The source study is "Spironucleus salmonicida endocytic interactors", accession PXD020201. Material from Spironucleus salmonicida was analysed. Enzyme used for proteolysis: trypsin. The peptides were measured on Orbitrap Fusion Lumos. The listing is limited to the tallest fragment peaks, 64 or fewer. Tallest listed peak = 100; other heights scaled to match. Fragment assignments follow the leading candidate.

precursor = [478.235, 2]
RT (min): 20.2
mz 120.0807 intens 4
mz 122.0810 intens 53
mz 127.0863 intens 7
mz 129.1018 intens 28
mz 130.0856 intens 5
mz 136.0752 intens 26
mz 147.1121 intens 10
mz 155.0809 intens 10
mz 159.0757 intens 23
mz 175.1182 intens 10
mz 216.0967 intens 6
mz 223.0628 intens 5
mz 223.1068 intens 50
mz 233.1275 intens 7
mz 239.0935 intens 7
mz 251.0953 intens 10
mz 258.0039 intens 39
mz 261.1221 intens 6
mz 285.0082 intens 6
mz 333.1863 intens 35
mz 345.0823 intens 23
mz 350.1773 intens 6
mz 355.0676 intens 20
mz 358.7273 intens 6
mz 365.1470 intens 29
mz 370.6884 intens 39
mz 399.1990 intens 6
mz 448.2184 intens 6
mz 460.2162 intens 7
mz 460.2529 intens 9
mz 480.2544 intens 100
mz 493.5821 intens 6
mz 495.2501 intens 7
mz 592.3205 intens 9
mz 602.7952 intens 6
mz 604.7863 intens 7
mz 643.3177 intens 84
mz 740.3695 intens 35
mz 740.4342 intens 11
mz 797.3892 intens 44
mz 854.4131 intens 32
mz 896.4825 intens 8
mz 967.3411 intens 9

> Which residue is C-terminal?
Arginine [R].

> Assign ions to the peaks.
  175.1182 y1
  333.1863 y3
  480.2544 y4
  643.3177 y5
  740.3695 y6
  370.6884 y6^2
  797.3892 y7
  399.1990 y7^2
  854.4131 y8
  159.0757 b2
  216.0967 b3
  127.0863 int(GP-CO)
  155.0809 int(GP)
  233.1275 int(PY-CO)
  261.1221 int(PY)
  120.0807 imm F
  136.0752 imm Y

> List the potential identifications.
TGGPYFTGR
P(correct): 0.99
Could also be: none found